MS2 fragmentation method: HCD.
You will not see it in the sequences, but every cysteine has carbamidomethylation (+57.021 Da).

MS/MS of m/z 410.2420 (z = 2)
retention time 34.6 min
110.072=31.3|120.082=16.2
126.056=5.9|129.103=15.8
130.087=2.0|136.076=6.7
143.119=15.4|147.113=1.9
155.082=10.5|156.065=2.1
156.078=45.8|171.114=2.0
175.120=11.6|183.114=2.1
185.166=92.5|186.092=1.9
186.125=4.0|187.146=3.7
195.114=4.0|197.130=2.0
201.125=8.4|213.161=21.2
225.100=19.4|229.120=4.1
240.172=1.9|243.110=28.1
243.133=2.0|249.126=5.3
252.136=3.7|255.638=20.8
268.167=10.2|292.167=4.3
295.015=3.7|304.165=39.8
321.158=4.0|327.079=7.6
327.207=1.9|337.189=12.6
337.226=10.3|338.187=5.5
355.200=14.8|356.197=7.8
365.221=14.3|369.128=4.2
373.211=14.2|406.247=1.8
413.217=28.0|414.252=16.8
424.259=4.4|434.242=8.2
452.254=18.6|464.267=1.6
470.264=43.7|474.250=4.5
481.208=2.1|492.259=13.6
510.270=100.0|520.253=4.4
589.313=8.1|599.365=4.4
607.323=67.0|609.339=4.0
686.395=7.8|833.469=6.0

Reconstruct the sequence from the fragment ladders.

The precursor appears at m/z 410.2420 with charge 2+; its neutral mass is 818.469 Da.

y ladder from the C-terminus, baseline water + proton = 19.018:
y1 156.078: +137.060 = H
y2 243.110: +87.032 = S
y3 356.197: +113.087 = L/I
y4 413.217: +57.020 = G
y5 510.270: +97.053 = P
y6 607.323: +97.053 = P
From the last y ion to the intact peptide (MH+): 212.15 = a gap that could be L/I + V

Sequence with mass gaps: [212.15]PPGLSH. Leu and Ile weigh the same, so both are written L.

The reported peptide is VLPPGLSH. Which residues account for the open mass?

212.15: VL, 212.152 by calculation
Total: 818.465 Da calculated, 818.469 Da from the precursor.

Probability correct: 99%
What each peak is:
imm. H 110.072
int(GL-CO) 143.119
int(PG) 155.082
y1 156.078
int(GL) 171.114
int(LS-H2O) 183.114
a2 185.166
int(PP) 195.114
int(LS) 201.125
b2 213.161
y2-H2O 225.100
y2 243.110
int(PPG) 252.136
y5++ 255.638
int(PGL) 268.167
y6++ 304.165
y3-H2O 338.187
int(PGLS) 355.200
y3 356.197
int(LPPG) 365.221
y4 413.217
int(PPGLS) 452.254
y5-H2O 492.259
y5 510.270
y6-H2O 589.313
y6 607.323